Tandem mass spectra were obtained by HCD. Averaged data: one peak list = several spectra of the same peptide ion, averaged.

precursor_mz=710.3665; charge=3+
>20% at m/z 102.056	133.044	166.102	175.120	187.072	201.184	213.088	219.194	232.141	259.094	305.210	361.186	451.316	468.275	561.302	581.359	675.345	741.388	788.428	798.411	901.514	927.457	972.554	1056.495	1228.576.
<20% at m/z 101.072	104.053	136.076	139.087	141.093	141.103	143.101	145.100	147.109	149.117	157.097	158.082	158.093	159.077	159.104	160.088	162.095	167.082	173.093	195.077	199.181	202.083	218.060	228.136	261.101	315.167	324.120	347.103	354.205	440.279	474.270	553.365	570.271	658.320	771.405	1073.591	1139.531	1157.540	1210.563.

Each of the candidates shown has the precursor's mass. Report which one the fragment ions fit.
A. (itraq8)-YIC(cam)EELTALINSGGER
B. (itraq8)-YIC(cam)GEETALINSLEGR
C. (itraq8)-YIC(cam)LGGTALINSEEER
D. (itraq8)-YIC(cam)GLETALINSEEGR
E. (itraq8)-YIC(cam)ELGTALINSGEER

Selected: B, (itraq8)-YIC(cam)GEETALINSLEGR.

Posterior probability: 99%
Fragment ions: {"102.06": "imm. E", "133.04": "imm. C(cam)", "136.08": "imm. Y", "145.10": "internal TA-CO", "158.09": "y1-NH3", "159.08": "internal GE-CO", "173.09": "internal TA", "175.12": "y1", "187.07": "internal GE", "202.08": "internal NS", "218.06": "internal C(cam)G", "228.14": "internal IN", "232.14": "y2", "259.09": "internal EE", "305.21": "tag ion", "315.17": "internal INS", "347.10": "internal C(cam)GE", "361.19": "y3", "440.28": "a1", "468.28": "b1", "474.27": "y4", "553.37": "a2", "561.30": "y5", "581.36": "b2", "658.32": "y6-NH3", "675.35": "y6", "741.39": "b3", "771.41": "y7-NH3", "788.43": "y7", "798.41": "b4", "901.51": "y8", "927.46": "b5", "972.55": "y9", "1056.50": "b6", "1073.59": "y10", "1139.53": "b7-H2O", "1157.54": "b7", "1210.56": "b8-H2O", "1228.58": "b8"}